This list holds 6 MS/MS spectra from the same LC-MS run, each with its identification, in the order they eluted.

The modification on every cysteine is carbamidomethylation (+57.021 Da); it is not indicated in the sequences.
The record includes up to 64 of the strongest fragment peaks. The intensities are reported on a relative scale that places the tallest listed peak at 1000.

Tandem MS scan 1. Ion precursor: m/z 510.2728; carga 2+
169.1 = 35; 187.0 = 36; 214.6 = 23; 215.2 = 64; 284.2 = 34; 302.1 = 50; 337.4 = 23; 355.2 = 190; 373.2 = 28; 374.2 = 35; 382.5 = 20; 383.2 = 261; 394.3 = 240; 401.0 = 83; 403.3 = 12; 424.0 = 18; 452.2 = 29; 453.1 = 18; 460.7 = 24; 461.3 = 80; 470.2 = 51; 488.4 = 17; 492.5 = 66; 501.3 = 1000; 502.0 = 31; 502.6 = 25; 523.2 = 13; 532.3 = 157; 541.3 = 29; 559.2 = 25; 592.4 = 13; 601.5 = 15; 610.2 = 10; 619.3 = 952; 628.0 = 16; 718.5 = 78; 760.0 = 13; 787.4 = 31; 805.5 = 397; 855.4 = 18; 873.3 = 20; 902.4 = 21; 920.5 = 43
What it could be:
  VDSVSASNLK (confidence 99%)
Elemental formula: C42H74N12O17
Monoisotopic mass: 1018.5295 Da
Precursor mass error: +1.5 ppm
Explained intensity: 86%
Organism: Acetobacterium wieringae
Peak annotations: {"501.3": "precursor-H2O^2", "619.3": "y(6)", "805.5": "y(8)", "383.2": "b(4)-H2O", "394.3": "y(8)-H2O^2", "532.3": "y(5)", "401.0": "b(4)", "461.3": "y(4)", "718.5": "y(7)", "215.2": "b(2)", "470.2": "b(5)-H2O", "302.1": "b(3)", "920.5": "y(9)", "187.0": "a(2)", "374.2": "y(3)", "284.2": "b(3)-H2O", "787.4": "y(8)-H2O", "541.3": "b(6)-H2O", "373.2": "a(4)", "559.2": "b(6)", "460.7": "y(9)^2", "902.4": "y(9)-H2O"}

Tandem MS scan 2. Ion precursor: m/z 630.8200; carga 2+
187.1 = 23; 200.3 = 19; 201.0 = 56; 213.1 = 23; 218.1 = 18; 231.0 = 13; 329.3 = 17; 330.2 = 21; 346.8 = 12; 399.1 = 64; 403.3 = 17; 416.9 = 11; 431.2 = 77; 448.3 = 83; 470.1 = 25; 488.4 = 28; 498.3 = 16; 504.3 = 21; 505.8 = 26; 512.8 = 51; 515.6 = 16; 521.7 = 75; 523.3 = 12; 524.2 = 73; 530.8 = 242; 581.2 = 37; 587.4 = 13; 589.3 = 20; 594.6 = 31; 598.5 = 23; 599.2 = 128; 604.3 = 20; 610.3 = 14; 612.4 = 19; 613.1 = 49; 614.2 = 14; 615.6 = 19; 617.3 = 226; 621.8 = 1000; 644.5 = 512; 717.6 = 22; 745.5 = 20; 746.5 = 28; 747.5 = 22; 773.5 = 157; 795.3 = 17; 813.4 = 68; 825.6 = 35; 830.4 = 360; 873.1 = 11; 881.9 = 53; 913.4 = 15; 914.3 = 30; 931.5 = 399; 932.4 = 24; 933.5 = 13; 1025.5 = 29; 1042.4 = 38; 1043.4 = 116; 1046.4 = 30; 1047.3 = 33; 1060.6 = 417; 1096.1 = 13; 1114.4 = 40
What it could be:
  SIETGEPVTEAK (confidence 99%)
Elemental formula: C53H89N13O22
Monoisotopic mass: 1259.6245 Da
Precursor mass error: +0.7 ppm
Explained intensity: 74%
Peak annotations: {"621.8": "precursor-H2O^2", "644.5": "y(6)", "1060.6": "y(10)", "931.5": "y(9)", "830.4": "y(8)", "530.8": "y(10)^2", "617.3": "b(6)", "773.5": "y(7)", "599.2": "b(6)-H2O", "1043.4": "b(10)", "448.3": "y(4)", "1114.4": "b(11)", "1042.4": "y(10)-H2O", "1025.5": "b(10)-H2O", "488.4": "b(5)", "470.1": "b(5)-H2O", "932.4": "y(9)+i"}

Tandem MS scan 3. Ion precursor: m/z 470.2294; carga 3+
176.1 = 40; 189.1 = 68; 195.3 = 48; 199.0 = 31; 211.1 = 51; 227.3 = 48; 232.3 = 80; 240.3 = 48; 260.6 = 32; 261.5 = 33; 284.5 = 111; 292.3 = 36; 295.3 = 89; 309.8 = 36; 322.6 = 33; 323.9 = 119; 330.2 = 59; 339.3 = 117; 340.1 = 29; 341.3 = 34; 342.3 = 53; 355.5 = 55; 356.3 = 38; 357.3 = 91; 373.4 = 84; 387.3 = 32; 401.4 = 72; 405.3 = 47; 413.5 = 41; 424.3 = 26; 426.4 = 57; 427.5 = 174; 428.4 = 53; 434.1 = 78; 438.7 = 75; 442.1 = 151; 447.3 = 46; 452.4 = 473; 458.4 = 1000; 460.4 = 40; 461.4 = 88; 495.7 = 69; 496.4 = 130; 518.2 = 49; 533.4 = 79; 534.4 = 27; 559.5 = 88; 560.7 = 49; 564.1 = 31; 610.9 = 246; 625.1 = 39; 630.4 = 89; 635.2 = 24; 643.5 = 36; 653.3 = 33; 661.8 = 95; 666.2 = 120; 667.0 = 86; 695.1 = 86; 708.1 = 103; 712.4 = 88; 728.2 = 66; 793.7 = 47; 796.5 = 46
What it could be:
  STTEHPDFYAIK (confidence 95%)
Elemental formula: C64H93N15O21
Monoisotopic mass: 1407.6670 Da
Precursor mass error: -0.5 ppm
Explained intensity: 30%
Peak annotations: {"458.4": "b(8)^2", "610.9": "y(10)^2", "427.5": "y(7)^2", "661.8": "y(11)^2", "495.7": "y(8)^2", "189.1": "b(2)", "653.3": "b(6)"}

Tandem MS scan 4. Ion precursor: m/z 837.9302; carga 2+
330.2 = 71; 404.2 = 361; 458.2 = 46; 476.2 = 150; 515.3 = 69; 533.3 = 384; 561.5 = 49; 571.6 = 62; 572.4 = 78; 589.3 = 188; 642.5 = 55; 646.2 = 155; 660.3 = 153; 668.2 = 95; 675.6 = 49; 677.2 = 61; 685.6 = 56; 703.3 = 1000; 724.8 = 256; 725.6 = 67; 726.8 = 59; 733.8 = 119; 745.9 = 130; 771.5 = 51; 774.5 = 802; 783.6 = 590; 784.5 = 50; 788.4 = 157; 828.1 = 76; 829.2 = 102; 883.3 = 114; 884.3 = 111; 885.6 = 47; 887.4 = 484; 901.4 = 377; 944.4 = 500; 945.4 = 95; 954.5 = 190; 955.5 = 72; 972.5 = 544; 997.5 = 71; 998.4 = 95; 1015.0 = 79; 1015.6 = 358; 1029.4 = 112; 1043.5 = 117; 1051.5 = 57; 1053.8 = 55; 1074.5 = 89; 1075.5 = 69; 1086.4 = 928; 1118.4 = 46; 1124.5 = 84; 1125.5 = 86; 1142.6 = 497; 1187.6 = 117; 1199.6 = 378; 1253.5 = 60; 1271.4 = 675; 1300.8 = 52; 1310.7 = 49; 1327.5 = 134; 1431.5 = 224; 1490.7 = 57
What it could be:
  SPYQIAQLAGIECPK (confidence 99%)
Elemental formula: C74H119N19O23S
Monoisotopic mass: 1673.8447 Da
Precursor mass error: +0.7 ppm
Explained intensity: 75%
Organism: Anaerotignum neopropionicum
Peak annotations: {"703.3": "y(6)", "1086.4": "y(10)", "774.5": "y(7)", "1271.4": "b(12)", "972.5": "b(9)", "1142.6": "b(11)", "887.4": "y(8)", "533.3": "y(4)", "1199.6": "y(11)", "901.4": "b(8)", "404.2": "y(3)", "1015.6": "y(9)", "1431.5": "b(13)", "954.5": "b(9)-H2O", "589.3": "b(5)", "788.4": "b(7)", "646.2": "y(5)", "660.3": "b(6)", "476.2": "b(4)", "1327.5": "y(12)", "745.9": "y(13)^2", "883.3": "b(8)-H2O", "1029.4": "b(10)", "829.2": "precursor-H2O^2", "998.4": "y(9)-NH3", "1125.5": "b(11)-NH3", "1124.5": "b(11)-H2O", "572.4": "b(5)-NH3", "997.5": "y(9)-H2O", "330.2": "b(3)-H2O", "515.3": "y(4)-H2O", "1253.5": "b(12)-H2O", "1490.7": "y(13)", "771.5": "b(7)-NH3", "1310.7": "y(12)-NH3", "458.2": "b(4)-H2O"}

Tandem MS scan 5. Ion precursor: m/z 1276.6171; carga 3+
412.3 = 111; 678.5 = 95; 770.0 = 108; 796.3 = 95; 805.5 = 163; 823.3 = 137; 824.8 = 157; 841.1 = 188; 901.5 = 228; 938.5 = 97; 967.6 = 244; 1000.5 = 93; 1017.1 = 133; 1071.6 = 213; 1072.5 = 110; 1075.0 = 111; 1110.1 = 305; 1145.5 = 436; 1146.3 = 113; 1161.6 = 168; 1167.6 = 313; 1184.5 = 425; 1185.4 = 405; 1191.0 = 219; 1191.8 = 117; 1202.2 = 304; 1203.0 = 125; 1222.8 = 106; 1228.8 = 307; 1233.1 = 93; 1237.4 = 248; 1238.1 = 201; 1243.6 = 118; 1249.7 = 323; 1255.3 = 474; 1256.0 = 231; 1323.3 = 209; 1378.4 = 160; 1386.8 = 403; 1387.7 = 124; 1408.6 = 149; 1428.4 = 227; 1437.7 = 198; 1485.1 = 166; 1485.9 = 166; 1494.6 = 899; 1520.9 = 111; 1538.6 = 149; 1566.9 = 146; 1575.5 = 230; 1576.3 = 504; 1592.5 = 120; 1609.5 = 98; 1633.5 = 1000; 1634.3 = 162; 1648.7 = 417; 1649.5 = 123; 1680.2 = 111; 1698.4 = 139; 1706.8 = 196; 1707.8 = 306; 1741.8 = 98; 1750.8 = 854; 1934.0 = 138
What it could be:
  SGIASM[+15.9949]DYNTQVAALAADVTALGYEDIAVM[+15.9949]NLDGHAK (confidence 99%)
Elemental formula: C163H259N43O59S2
Monoisotopic mass: 3826.8030 Da
Precursor mass error: +6.9 ppm
Explained intensity: 65%
Peak annotations: {"1633.5": "y(31)^2", "1494.6": "y(29)^2", "1750.8": "y(33)^2", "1145.5": "y(22)^2", "1184.5": "y(11) or b(11)", "1648.7": "y(15)", "1386.8": "y(27)^2", "1167.6": "y(33)^3 or y(11)-NH3", "1228.8": "y(35)^3", "1110.1": "y(21)^2", "1202.2": "y(23)^2", "967.6": "y(18)^2", "1256.0": "b(25)-H2O^2", "901.5": "y(8)", "1428.4": "y(13) or y(28)-H2O^2", "1191.0": "y(34)^3", "1071.6": "y(10)", "1238.1": "y(24)^2", "1437.7": "y(28)^2", "1706.8": "y(32)^2", "841.1": "b(8) or b(17)^2", "805.5": "b(16)^2", "824.8": "y(15)^2", "1408.6": "b(14)-NH3", "1538.6": "b(15)", "1566.9": "y(30)-H2O^2", "1934.0": "y(18)", "823.3": "b(8)-H2O", "1017.1": "y(19)^2", "1649.5": "y(15)+i", "1191.8": "b(24)-H2O^2", "412.3": "y(4)", "1072.5": "y(10)+i", "770.0": "b(15)^2", "678.5": "y(19)^3 or b(7)", "1000.5": "y(9)"}

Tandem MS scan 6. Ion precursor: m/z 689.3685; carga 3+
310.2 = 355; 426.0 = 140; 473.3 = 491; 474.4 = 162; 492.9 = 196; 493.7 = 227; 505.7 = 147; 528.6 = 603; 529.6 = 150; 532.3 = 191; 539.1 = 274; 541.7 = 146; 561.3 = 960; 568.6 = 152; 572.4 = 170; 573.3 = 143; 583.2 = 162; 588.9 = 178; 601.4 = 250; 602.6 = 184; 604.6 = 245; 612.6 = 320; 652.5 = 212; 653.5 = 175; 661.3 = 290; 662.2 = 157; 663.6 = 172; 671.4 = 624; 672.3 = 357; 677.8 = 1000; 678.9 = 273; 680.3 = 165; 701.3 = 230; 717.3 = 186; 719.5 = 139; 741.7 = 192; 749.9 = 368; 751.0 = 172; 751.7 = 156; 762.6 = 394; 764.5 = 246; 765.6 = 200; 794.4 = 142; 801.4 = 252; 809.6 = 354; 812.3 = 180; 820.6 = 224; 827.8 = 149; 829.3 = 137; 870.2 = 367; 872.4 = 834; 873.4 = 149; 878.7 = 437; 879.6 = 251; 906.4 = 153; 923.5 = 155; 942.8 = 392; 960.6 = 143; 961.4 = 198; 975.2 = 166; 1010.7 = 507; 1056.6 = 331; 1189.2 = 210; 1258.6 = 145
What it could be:
  DPVNILGYIASNIETGVYK (confidence 99%)
Elemental formula: C94H148N22O30
Monoisotopic mass: 2065.0732 Da
Precursor mass error: +5.1 ppm
Explained intensity: 31%
Peak annotations: {"872.4": "b(8)", "528.6": "b(10)^2", "1010.7": "y(9)", "870.2": "b(17)-H2O^2", "310.2": "y(2)", "809.6": "y(7)", "1056.6": "b(10)", "801.4": "b(15)^2", "764.5": "y(14)^2", "493.7": "b(9)^2", "652.5": "b(6)", "572.4": "b(11)^2", "923.5": "y(8)", "873.4": "b(8)+i", "505.7": "y(9)^2", "541.7": "y(10)^2", "960.6": "b(18)^2", "829.3": "b(16)^2"}

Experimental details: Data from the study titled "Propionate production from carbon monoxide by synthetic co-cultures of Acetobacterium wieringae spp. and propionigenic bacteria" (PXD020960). Species in the dataset: Acetobacterium wieringae and Anaerotignum neopropionicum DSM 3847. The sample: strain: Acetobacterium wieringae strain JM + Anaerotignum neopropionicum DSM 3847; material: cell pellet; treatment: carbon monoxide with 20 mM acetate; medium: basal medium with 1 mM formate, 0.1 g/L yeast extract, 20 mM acetate, CO/N2/CO2 (50:30:20) headspace; time: day 4; extract: SDS lysate, in-gel trypsin digest; fraction: gel slice 1. Protease for the digest: trypsin. These are CID spectra acquired on LTQ Orbitrap. Expect fragment mass errors of up to 0.5 m/z.